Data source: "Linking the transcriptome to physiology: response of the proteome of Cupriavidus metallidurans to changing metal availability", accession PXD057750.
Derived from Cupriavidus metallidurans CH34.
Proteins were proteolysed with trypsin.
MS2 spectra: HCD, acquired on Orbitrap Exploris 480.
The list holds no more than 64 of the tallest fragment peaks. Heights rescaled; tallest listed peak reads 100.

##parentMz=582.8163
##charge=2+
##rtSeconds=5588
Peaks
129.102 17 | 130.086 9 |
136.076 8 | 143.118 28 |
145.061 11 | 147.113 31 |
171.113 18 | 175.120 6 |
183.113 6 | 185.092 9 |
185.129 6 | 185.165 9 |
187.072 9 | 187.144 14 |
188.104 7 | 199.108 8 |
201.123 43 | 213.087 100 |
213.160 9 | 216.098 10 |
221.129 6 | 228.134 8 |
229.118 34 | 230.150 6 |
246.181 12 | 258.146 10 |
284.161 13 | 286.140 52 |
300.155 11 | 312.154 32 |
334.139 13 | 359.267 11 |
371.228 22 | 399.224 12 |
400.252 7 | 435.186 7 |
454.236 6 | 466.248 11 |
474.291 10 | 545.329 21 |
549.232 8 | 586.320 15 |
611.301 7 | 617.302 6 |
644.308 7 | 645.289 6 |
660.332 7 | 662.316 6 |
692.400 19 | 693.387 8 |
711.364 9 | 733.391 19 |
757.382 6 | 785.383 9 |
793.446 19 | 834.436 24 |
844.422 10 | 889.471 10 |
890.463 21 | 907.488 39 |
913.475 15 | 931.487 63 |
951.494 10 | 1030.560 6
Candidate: SGINTFADLVK, probability 0.99
Molecular formula: C52H85N13O17
Theoretical neutral mass: 1163.6186 Da
Precursor error: -0.5 ppm
Share of listed intensity explained: 29%
Backbone bonds with an ion: 9 of 10
Protein: Extra-cytoplasmic solute receptor protein (bug, Q1LBZ3)
Taxon: Cupriavidus metallidurans
Neutral mass: 1163.618 Da
Residues whose order the peaks leave open: S1-G2
Peak labels:
ion	m/z
y1-H2O	129.102
y1-NH3	130.086
b2	145.061
y1	147.113
a3	230.150
y2	246.181
b3	258.146
int. ADL	300.155
int. FAD	334.139
y3	359.267
int. ADLV	399.224
int. TFAD	435.186
y4	474.291
y5	545.329
y6	692.400
y7	793.446
y8-H2O	889.471
y8-NH3	890.463
y8	907.488